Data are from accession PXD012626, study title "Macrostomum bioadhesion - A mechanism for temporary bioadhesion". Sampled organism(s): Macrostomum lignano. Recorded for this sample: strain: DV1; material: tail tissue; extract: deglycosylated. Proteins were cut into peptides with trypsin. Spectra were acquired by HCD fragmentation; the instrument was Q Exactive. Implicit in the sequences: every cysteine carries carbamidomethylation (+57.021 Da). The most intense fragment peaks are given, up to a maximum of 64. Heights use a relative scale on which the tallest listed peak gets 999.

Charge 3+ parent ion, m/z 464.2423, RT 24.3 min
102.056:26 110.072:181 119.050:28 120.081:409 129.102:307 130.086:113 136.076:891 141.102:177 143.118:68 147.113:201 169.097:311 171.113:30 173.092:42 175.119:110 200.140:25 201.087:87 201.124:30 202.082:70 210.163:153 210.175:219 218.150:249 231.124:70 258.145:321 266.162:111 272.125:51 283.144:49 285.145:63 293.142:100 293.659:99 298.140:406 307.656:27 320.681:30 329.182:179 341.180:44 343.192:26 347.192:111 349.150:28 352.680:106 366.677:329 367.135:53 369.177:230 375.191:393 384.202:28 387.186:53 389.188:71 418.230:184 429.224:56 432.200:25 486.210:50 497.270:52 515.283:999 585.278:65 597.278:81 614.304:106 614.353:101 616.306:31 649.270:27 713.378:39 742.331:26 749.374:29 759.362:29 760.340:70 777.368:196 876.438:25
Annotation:
- 147.113: y1
- 218.150: y2
- 347.192: y3
- 418.230: y4
- 515.283: y5
- 258.145: y5++
- 614.353: y6
- 266.162: b2
- 614.304: b5
- 307.656: b5++
- 777.368: b6
- 389.188: b6++
- 876.438: b7
- 129.102: y1-H2O
- 130.086: y1-NH3
- 200.140: y2-H2O
- 201.124: y2-NH3
- 329.182: y3-H2O
- 497.270: y5-H2O
- 597.278: b5-NH3
- 759.362: b6-H2O
- 760.340: b6-NH3
- 749.374: a6
- 141.102: int PA-CO
- 169.097: int PA
- 173.092: int AE-CO
- 201.087: int AE
- 202.082: int SN
- 272.125: int AEA
- 298.140: int PAE
- 349.150: int SNF
- 369.177: int PAEA
- 486.210: int HSNF
- 102.056: immonium E
- 110.072: immonium H
- 120.081: immonium F
- 136.076: immonium Y
Call: KHSNFYVPAEAK, secure, 99%
Formula: C64H95N17O18 | Precursor error: +0.7 ppm | Backbone bonds with an ion: 8 of 11 | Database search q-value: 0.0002 | Order taken from the database: K1-H2, S3-F5